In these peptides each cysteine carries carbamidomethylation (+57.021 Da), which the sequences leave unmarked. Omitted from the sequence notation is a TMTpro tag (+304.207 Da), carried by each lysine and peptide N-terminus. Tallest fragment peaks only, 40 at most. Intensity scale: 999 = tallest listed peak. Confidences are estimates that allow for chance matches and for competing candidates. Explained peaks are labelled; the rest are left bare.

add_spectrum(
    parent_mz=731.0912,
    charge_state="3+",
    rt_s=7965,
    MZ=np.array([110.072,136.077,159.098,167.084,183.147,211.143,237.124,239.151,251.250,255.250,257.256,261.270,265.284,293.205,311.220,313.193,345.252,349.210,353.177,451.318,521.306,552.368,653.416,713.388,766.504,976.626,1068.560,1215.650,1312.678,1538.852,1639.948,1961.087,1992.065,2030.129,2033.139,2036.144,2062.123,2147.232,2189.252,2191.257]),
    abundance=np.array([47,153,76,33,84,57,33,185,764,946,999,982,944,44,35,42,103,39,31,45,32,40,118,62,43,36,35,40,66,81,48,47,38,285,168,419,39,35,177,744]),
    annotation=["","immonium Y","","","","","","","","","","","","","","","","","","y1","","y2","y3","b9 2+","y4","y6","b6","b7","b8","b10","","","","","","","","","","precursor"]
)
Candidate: YSLRDEFPLLTTK
ID confidence: 0.90
Modified residues: only the fixed ones; Molecular formula: C89[13C]14H165N19[15N]4O28; Monoisotopic mass: 2190.2546 Da; Backbone bonds with an ion: 7 of 12; Observed mass: 2190.252 Da

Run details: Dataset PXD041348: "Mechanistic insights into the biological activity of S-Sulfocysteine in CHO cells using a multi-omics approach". Sample: Cricetulus griseus. Conditions of this sample: run type: fraction series; strain: CHO-K1 GS; material: cells; extract: tryptic peptides, high pH reversed-phase fraction; fraction: fraction 4. For digestion, trypsin was used. The instrument used was timsTOF Pro.